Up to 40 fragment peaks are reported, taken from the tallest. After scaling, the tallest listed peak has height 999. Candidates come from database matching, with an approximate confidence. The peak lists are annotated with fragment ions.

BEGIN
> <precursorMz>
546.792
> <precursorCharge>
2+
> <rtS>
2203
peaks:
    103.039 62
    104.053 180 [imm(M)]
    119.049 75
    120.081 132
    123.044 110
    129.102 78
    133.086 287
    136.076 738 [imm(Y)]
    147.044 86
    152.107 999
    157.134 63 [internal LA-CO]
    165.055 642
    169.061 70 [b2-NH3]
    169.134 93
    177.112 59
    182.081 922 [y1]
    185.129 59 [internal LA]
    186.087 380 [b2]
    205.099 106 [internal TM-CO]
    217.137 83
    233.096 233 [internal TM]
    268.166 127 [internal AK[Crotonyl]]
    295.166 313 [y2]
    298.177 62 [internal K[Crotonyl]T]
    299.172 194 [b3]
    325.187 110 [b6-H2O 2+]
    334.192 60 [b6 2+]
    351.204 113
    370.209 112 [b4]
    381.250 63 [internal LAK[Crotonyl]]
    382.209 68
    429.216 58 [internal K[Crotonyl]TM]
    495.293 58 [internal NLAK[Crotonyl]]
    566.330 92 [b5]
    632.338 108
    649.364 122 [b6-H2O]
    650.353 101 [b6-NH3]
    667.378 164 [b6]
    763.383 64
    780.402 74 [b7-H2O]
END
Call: ANLAK[Crotonyl]TMLY
P(correct): 0.90
Alternatives: n/a
Modifications: crotonylation on K5
Formula: C50H81N11O14S
Monoisotopic mass: 1091.5685 Da
Backbone bonds with an ion: 7 of 8
Termini: one end was not made by the enzyme
Residues the ladder does not order: A1-N2

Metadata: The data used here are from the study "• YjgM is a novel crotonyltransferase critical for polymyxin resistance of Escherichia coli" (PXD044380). The sample originates from Escherichia coli. Sample conditions: material: whole-cell protein; genotype: wild type; extract: crotonyl-lysine peptide enrichment. The digestion used trypsin. Instrument: Q Exactive, HCD.